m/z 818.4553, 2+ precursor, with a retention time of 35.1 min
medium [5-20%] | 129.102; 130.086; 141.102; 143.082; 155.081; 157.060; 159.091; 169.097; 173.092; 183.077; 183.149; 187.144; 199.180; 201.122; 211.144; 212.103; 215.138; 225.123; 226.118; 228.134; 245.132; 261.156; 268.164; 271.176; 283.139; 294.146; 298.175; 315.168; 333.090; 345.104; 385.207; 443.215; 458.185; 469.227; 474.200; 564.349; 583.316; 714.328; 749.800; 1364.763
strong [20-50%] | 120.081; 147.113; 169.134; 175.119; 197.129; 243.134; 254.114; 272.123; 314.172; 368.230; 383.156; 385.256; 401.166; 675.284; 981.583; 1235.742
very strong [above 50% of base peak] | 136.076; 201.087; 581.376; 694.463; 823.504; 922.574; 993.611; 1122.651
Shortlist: {"EAAELEAVELPVPIR": "almost certain"}
Modifications: none
Molecular formula: C73H122N18O24
Monoisotopic mass: 1634.8879 Da
Error: +5.0 ppm
Explained intensity: 70%
Cleavages seen: 11 of 14
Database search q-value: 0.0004
Observed mass: 1634.896 Da
Termini: one end was not made by the enzyme
Stretches of unproven order: E1-A2, P11-V12, P13-I14
Ions assigned: 143.082 int. AA; 169.134 int. PV-CO; 173.092 a2; 175.119 y1; 183.077 b2-H2O; 183.149 int. LP-CO; 197.129 int. PV; 201.087 b2; 211.144 int. LP; 215.138 int. EL-CO; 225.123 int. EL-H2O; 243.134 int. EL; 254.114 b3-H2O; 271.176 y2-NH3; 272.123 b3; 314.172 int. AEL; 368.230 y3-NH3; 383.156 b4-H2O; 385.207 int. AAEL; 385.256 y3; 401.166 b4; 443.215 int. AELE; 564.349 y5-NH3; 581.376 y5; 694.463 y6; 714.328 b7; 823.504 y7; 922.574 y8; 993.611 y9; 1122.651 y10; 1235.742 y11; 1364.763 y12

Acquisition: Cleaved with trypsin. Precursors were fragmented using HCD; instrument: Q Exactive HF.